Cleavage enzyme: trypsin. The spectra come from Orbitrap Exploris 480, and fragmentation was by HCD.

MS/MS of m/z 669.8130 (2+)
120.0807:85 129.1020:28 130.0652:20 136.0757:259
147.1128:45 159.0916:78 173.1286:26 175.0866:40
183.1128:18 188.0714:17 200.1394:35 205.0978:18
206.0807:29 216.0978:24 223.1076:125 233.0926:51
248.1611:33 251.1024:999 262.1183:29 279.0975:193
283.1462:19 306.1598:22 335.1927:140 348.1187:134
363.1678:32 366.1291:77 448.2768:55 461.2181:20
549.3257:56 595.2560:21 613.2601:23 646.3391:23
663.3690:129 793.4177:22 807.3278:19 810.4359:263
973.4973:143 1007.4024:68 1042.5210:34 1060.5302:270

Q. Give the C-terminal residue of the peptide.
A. Lysine, written K.

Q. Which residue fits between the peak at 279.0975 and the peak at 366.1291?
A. Observed 87.0316, residue mass 87.0320, matched to serine (S).

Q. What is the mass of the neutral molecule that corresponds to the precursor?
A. 1337.611 Da, found by subtracting 1.00728 from the m/z and multiplying the difference by 2.

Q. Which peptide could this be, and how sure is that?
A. DYSYFNTLSTK (confident, 99%)

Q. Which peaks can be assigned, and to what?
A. a2 at 251.1024, y9 at 1060.5302, y7 at 810.4359, imm. Y at 136.0757, b2 at 279.0975, y8 at 973.4973, y3 at 335.1927, b3-18 at 348.1187, y6 at 663.3690, imm. F at 120.0807, b3 at 366.1291, y5 at 549.3257, y4 at 448.2768, y1 at 147.1128, y9-18 at 1042.5210, y2 at 248.1611, internal FNT at 363.1678, internal FN at 262.1183, y1-18 at 129.1020, internal NT at 216.0978, y6-17 at 646.3391